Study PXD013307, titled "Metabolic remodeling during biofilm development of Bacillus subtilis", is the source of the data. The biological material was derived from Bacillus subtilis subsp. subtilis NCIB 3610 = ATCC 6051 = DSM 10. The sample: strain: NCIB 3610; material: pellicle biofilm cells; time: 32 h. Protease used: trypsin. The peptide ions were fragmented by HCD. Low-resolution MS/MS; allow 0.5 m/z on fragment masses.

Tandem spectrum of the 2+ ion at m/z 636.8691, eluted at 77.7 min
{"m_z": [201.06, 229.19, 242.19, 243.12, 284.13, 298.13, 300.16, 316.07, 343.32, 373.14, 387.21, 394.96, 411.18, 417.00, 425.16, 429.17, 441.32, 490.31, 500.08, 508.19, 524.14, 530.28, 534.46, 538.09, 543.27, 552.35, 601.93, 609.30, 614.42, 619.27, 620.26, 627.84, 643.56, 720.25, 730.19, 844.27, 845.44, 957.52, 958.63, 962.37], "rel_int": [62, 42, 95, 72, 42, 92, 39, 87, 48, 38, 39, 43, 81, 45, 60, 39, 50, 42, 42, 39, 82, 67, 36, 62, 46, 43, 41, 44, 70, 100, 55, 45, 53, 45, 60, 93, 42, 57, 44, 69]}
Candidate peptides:
1) TTLLNSILQNR (0.99)
Monoisotopic mass: 1271.7197 Da
Explained intensity: 38%
Cleavages seen: 6 of 10
Source protein: Zinc chaperone YciC (yciC, P94400)
Location: 18-28
Observed mass: 1271.724 Da
Fragment ions: y7 (844.27); b3-H2O (298.13); b3 (316.07); b4-H2O (411.18); y4 (530.28); y6 (730.19); y8 (957.52); y5 (643.56); b5 (543.27); y3 (417.00); parent-H2O 2+ (627.84); y8 iso1 (958.63); y7 iso1 (845.44); b4 (429.17)